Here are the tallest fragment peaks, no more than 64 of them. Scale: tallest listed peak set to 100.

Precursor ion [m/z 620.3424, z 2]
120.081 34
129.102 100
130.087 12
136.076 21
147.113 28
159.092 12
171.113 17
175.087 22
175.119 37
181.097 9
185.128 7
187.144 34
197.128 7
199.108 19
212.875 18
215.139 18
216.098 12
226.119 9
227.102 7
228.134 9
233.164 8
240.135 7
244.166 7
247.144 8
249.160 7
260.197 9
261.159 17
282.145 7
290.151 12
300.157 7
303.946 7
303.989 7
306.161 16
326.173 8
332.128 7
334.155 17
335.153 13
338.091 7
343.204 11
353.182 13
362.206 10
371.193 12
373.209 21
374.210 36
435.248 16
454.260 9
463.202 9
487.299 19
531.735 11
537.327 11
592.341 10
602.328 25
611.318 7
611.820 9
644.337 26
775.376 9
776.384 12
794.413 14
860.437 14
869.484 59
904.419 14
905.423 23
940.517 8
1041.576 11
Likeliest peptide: TPTAPAVN(deam)LAGAR, 0.99
Modifications: deamidation on N8
Elemental formula: C53H90N16O18
Calculated monoisotopic mass: 1238.6619 Da
Mass error: +6.7 ppm
Bonds covered: 7 of 12
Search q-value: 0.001
Neutral mass: 1238.670 Da
Peak assignments:
m/z 171.113: a2
m/z 175.119: y1
m/z 181.097: b2-H2O
m/z 199.108: b2
m/z 240.135: int APA
m/z 282.145: b3-H2O
m/z 300.157: b3
m/z 353.182: b4-H2O
m/z 371.193: b4
m/z 374.210: y4
m/z 435.248: y9++
m/z 487.299: y5
m/z 602.328: y6
m/z 611.820: precursor-NH3++
m/z 869.484: y9
m/z 940.517: y10
m/z 1041.576: y11

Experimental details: Sample organism: Homo sapiens. The digestion used trypsin. Precursors were fragmented using HCD; instrument: Q Exactive HF.